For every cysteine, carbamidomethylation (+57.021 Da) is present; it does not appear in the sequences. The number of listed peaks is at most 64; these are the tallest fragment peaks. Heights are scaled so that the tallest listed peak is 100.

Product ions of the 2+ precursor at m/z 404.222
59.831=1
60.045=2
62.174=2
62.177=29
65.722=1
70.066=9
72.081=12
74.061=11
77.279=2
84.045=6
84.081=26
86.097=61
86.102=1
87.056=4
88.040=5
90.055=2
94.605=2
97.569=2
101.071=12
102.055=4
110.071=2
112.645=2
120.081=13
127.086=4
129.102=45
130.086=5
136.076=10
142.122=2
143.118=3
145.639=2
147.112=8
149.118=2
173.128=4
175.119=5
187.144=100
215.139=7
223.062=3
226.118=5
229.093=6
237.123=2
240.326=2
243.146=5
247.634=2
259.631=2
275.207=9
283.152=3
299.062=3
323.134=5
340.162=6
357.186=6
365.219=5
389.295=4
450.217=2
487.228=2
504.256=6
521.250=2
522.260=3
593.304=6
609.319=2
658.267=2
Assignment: not identified

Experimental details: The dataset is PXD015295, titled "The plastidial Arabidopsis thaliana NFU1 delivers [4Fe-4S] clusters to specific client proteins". The biological material was derived from Arabidopsis thaliana. The proteins had been digested by trypsin. Recorded on Q Exactive. Processing: isotope clusters collapsed and converted to charge 1; other peaks left as measured.